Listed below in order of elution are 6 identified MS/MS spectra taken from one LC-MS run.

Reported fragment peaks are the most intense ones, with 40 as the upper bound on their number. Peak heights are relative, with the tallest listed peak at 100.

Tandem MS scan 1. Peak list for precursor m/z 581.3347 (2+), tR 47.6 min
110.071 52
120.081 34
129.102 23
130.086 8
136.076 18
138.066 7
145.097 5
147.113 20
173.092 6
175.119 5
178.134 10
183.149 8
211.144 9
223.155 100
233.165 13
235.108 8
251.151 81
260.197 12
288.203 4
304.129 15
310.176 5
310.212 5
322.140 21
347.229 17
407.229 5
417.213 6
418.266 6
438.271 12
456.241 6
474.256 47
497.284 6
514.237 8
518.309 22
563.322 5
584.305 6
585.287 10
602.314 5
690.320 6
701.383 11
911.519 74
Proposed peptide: HLPIVQPTEK
Probability: 99%
Also possible: nothing close
Matched intensity: 66% | Protein's organism: Dehalobacter restrictus | Residues whose order the peaks leave open: H1-L2, P3-I4, P7-E9
Labelled peaks:
ion	m/z
y1	147.113
y4	474.256
y5	602.314
y6	701.383
y8	911.519
b2	251.151
y1-H2O	129.102
y1-NH3	130.086
y4-H2O	456.241
y5-H2O	584.305
y5-NH3	585.287
a2	223.155
LP-CO internal	183.149
LP internal	211.144
PIV internal	310.212
PIVQ internal	438.271
immonium H	110.071

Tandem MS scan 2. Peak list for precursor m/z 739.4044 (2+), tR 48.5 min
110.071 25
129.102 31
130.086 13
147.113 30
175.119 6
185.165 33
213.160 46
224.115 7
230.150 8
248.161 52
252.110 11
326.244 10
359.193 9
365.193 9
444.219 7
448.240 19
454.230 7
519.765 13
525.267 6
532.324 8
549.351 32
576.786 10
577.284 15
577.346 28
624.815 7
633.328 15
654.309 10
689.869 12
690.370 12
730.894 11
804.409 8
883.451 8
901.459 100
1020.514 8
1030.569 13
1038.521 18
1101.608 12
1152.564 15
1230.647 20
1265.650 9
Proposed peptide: VLLNHPNIEAETK
Probability: 99%
Also possible: nothing close
Matched intensity: 97% | Protein's organism: Dehalobacter restrictus | Residues whose order the peaks leave open: none
Labelled peaks:
ion	m/z
y1	147.113
y2	248.161
y4	448.240
y5	577.284
y6	690.370
y7	804.409
y8	901.459
y9	1038.521
y9^2+	519.765
y10	1152.564
y10^2+	576.786
y11	1265.650
y11^2+	633.328
y12^2+	689.869
b2	213.160
b3	326.244
b5	577.346
b9	1030.569
b10	1101.608
b11	1230.647
y1-H2O	129.102
y1-NH3	130.086
y2-H2O	230.150
y3-H2O	359.193
y8-H2O	883.451
y9-H2O	1020.514
y11-NH3^2+	624.815
a2	185.165
a5	549.351
prec-NH3^2+	730.894
NH-CO internal	224.115
NH internal	252.110
LNH internal	365.193
PNIE internal	454.230
PNIEA internal	525.267
PNIEAE internal	654.309
immonium H	110.071

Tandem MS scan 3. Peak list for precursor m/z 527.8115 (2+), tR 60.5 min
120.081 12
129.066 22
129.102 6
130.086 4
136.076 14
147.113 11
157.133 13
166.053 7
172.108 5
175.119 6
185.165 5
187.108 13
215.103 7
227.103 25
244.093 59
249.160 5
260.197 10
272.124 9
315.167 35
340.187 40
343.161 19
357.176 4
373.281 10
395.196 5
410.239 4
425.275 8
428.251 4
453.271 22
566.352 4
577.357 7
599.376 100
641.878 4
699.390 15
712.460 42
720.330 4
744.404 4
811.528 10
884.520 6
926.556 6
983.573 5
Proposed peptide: AGDVIPEIIK
Probability: 99%
Also possible: nothing close
Matched intensity: 77% | Protein's organism: Dehalobacter restrictus | Residues whose order the peaks leave open: P6-E7
Labelled peaks:
ion	m/z
y1	147.113
y2	260.197
y3	373.281
y5	599.376
y6	712.460
y7	811.528
y8	926.556
y9	983.573
b2	129.066
b3	244.093
b4	343.161
y1-H2O	129.102
y1-NH3	130.086
a4	315.167
DV-CO internal	187.108
DV internal	215.103
PE internal	227.103
GDV internal	272.124
IPE internal	340.187
IPEI internal	453.271

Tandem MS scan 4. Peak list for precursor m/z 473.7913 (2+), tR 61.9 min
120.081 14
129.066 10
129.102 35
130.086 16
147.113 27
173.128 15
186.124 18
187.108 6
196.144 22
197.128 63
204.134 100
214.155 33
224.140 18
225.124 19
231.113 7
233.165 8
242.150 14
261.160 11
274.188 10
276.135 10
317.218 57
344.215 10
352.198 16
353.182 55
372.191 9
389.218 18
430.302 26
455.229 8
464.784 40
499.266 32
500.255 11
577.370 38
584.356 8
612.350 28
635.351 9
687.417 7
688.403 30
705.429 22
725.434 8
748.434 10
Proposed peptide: QLQFLLGK
Probability: 99%
Also possible: nothing close
Matched intensity: 79% | Protein's organism: Dehalobacter restrictus | Residues whose order the peaks leave open: Q1-L2
Labelled peaks:
ion	m/z
y1	147.113
y2	204.134
y3	317.218
y4	430.302
y5	577.370
y6	705.429
b2	242.150
y1-H2O	129.102
y1-NH3	130.086
y2-H2O	186.124
y2-NH3	187.108
y6-NH3	688.403
b2-H2O	224.140
b2-NH3	225.124
b3-H2O	352.198
b3-NH3	353.182
b4-H2O	499.266
b4-NH3	500.255
b5-H2O	612.350
b6-H2O	725.434
a2	214.155
prec-H2O^2+	464.784
FL-CO internal	233.165
FL internal	261.160
QF internal	276.135
LQF internal	389.218
immonium F	120.081

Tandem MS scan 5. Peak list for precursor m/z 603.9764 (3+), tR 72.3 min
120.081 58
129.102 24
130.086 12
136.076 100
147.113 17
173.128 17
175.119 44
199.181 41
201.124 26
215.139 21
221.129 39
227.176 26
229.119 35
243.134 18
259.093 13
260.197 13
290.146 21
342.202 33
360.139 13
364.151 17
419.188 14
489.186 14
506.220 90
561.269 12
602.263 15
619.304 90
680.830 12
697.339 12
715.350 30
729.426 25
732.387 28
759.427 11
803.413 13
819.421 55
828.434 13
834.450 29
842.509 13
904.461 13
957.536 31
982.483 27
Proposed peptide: ILETEEIYSLLSEDR
Probability: 99%
Also possible: nothing close
Matched intensity: 63% | Protein's organism: Dehalobacter restrictus | Residues whose order the peaks leave open: E3-E6
Labelled peaks:
ion	m/z
y1	175.119
y2	290.146
y3	419.188
y4	506.220
y5	619.304
y6	732.387
y7	819.421
y8	982.483
b2	227.176
b6	715.350
b7	828.434
b6-H2O	697.339
a2	199.181
SL-CO internal	173.128
SL internal	201.124
LE-CO internal	215.139
LE internal	243.134
EE internal	259.093
ETE internal	360.139
ETEE internal	489.186
immonium Y	136.076
Probably mixed in: TFDIGDIIGVR/2 at m/z 603.33, with b3 364.151, y7 729.426, y8 842.509, y9 957.536

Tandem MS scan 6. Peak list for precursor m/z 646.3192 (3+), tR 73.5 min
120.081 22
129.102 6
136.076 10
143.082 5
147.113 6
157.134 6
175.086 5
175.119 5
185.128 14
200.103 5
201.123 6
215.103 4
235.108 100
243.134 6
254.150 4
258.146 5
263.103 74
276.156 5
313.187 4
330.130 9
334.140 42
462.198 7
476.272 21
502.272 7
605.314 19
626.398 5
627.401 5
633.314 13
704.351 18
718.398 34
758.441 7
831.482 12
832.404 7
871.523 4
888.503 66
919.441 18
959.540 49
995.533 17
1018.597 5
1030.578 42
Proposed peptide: VDDVYLEAISQAMNNVR
Probability: 90%
Also possible: nothing close
Matched intensity: 13% | Protein's organism: Dehalobacter restrictus | Residues whose order the peaks leave open: V1-D2, V4-I9, N14-V16
Labelled peaks:
ion	m/z
y1	175.119
y4	502.272
y5	633.314
y6	704.351
y7	832.404
y8	919.441
b2	215.103
b3	330.130
immonium Y	136.076

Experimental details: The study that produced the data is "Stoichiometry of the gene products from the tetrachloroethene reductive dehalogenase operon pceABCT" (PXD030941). Derived from Dehalobacter restrictus. The proteins were cleaved with trypsin. MS2 spectra: HCD, acquired on Orbitrap Exploris 480.